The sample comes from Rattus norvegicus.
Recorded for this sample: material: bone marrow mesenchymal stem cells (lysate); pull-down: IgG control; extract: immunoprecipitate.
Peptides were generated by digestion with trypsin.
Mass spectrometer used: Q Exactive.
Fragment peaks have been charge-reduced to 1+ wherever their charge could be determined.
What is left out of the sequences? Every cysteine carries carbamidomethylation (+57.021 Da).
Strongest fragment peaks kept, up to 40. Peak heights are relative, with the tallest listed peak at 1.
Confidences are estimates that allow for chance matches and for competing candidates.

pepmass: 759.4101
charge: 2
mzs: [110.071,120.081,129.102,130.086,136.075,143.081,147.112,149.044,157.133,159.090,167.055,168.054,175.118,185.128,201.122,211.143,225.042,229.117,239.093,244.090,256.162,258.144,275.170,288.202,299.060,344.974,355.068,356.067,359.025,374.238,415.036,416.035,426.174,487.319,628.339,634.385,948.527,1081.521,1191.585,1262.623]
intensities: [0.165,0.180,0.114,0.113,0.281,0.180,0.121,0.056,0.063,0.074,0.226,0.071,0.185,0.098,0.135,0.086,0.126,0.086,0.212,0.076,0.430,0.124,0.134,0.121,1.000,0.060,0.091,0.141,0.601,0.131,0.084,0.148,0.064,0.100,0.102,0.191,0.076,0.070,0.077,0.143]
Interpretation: AALADQWQFLVQK (confident)
Modified residues: none
Formula: C71H108N18O19
Monoisotopic mass: 1516.8038 Da
Share of listed intensity explained: 32%
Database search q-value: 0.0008
Measured neutral mass: 1516.806 Da
Termini: one end was not made by the enzyme
Fragment annotation: y1+ at 147.112 | y2+ at 275.170 | y3+ at 374.238 | y4+ at 487.319 | y5+ at 634.385 | y7+ at 948.527 | y10+ at 1262.623 | b2+ at 143.081 | b3+ at 256.162 | y1-H2O+ at 129.102 | y1-NH3+ at 130.086 | y2-NH3+ at 258.144 | imm(F) at 120.081 | imm(W) at 159.090